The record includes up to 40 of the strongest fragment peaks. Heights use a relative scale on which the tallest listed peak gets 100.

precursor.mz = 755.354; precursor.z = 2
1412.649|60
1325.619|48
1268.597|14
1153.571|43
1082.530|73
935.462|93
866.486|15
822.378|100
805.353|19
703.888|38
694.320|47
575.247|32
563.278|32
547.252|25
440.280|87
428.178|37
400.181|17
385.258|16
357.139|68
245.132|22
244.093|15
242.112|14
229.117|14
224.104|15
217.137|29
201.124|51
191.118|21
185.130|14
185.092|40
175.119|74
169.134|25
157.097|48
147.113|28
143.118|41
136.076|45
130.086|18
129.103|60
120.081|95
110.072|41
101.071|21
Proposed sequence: PSGDAFIQMTSAER
Reliability: confident, 99%
Other candidates: nothing close
Modifications: none; Molecular formula: C63H100N18O23S; Calculated monoisotopic mass: 1508.6929 Da; Explained intensity: 65%; Bond coverage: 10 of 13; Source protein: Epithelial splicing regulatory protein 2 (ESRP2, Q9H6T0); Location: 517-530; Taxon: Homo sapiens; Precursor neutral mass: 1508.693 Da
Assigned peaks:
- 101.071: imm(Q)
- 120.081: imm(F)
- 157.097: a2
- 175.119: y1
- 185.092: b2
- 224.104: b3-H2O
- 242.112: b3
- 244.093: int(GDA)
- 357.139: b4
- 400.181: a5
- 428.178: b5
- 547.252: a6
- 563.278: y5
- 575.247: b6
- 694.320: y6
- 805.353: y7-NH3
- 822.378: y7
- 935.462: y8
- 1082.530: y9
- 1153.571: y10
- 1268.597: y11
- 1325.619: y12
- 1412.649: y13

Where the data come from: This sample is of Homo sapiens origin. Experimental condition: material: liver tissue; method: LC-MS/MS, Q Exactive HF. The protein sample was treated with trypsin for digestion. Fragmentation technique: HCD.